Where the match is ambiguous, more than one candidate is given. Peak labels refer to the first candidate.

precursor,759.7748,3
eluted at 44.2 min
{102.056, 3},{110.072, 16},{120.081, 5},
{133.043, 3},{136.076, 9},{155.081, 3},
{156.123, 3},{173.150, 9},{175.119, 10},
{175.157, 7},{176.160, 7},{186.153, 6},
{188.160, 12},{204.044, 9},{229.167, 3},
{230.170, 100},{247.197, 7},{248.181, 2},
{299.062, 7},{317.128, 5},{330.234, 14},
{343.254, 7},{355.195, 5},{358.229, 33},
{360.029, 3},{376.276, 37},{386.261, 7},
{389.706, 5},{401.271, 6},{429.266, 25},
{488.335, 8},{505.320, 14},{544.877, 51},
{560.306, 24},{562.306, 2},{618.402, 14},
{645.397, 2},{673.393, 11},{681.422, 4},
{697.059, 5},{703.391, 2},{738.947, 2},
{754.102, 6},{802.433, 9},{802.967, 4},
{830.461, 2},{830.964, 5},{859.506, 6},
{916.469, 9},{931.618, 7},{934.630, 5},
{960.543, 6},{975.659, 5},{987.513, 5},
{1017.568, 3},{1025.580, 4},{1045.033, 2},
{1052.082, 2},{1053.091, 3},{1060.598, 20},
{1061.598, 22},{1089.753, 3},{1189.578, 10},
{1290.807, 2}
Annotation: 376.276 (y1 +K(tmt)), 505.320 (y2 +E), 618.402 (y3 +L), 975.659 (y4 +K(tmt)), 488.335 (y4++), 544.877 (y5++ +I), 1290.807 (y7 +SD), 681.422 (y8++ +A), 802.967 (y10++ +EN), 859.506 (y11++ +L), 960.543 (y13++ +AM), 358.229 (b1 +(tmt)-Q), 429.266 (b2 +A), 560.306 (b3 +M), 673.393 (b4 +L), 802.433 (b5 +E), 916.469 (b6 +N), 987.513 (b7 +A), 1189.578 (b9 +SD), 830.461 (b11++ +IK(tmt)), 330.234 (a1), 401.271 (a2), 645.397 (a4), 754.102 (precursor-NH3+++), 102.056 (imm. E), 230.170 (cleaved tag), 830.964 (b11++ isotope)
Suggested sequence: (tmt)-QAMLENASDIK(tmt)LEK(tmt) 0.99
Modifications: a TMT 6/10/11-plex tag on the N-terminus, a TMT 6/10/11-plex tag on K11 and a TMT 6/10/11-plex tag on K14; Formula: C91[13C]12H176N21[15N]3O30S; Monoisotopic mass: 2276.3019 Da; Matched intensity: 64%; Backbone bonds with an ion: 12 of 13; Precursor neutral mass: 2276.303 Da

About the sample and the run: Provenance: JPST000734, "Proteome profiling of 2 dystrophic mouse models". Derived from Mus musculus. The sample: strain: C57BL/6 background; material: tibialis anterior muscle; health: mixed: healthy and Duchenne muscular dystrophy models; time: 16 weeks of age; multiplexed genotypes: wild type, mdx, mdx52 (3 mice each); fraction: IEF fraction 66. Enzyme used for proteolysis: trypsin. Instrument and fragmentation method: Q Exactive, HCD.